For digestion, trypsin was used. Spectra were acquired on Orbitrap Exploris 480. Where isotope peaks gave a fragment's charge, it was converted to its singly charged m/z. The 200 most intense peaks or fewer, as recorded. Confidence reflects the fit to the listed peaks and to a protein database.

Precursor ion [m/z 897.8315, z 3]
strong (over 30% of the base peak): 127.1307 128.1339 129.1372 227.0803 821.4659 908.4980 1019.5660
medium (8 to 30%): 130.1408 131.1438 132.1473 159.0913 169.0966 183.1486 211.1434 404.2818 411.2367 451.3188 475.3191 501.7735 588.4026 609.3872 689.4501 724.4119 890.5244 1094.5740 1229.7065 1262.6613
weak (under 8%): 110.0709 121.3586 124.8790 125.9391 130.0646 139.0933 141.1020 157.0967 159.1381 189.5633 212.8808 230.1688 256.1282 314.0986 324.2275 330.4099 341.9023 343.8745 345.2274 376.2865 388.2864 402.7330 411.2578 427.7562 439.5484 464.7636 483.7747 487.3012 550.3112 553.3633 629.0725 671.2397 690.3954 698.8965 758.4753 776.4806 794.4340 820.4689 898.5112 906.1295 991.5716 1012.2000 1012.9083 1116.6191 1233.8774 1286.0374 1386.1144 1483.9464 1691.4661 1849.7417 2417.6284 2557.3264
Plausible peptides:
- [+304.2071]-VALTSNEPIISPAWSPDGTK[+304.2071] (prob. 0.99)
Modified residues: a TMTpro tag on the N-terminus and a TMTpro tag on K20; Calculated monoisotopic mass: 2690.4776 Da; Precursor error: -1.8 ppm; Share of listed intensity explained: 80%; Bonds covered: 16 of 19; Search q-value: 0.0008
What each peak is: [(129.1372, "reporter ion"), (128.1339, "reporter ion"), (1019.5660, "b7"), (821.4659, "y5"), (127.1307, "reporter ion"), (908.4980, "y6"), (588.4026, "b3"), (132.1473, "reporter ion"), (609.3872, "y3"), (131.1438, "reporter ion"), (451.3188, "y1"), (689.4501, "b4"), (890.5244, "b6"), (183.1486, "internal-PI-CO"), (404.2818, "b1"), (130.1408, "reporter ion"), (159.0913, "immonium W"), (1229.7065, "b9"), (211.1434, "internal-PI"), (1094.5740, "y7"), (1262.6613, "y9"), (411.2367, "y5++"), (475.3191, "b2"), (724.4119, "y4"), (169.0966, "internal-PA"), (776.4806, "b5"), (256.1282, "internal-SPA"), (141.1020, "internal-PA-CO"), (1116.6191, "b8"), (991.5716, "a7"), (758.4753, "b5-H2O"), (411.2578, "internal-PIIS"), (376.2865, "a1"), (324.2275, "internal-PII")]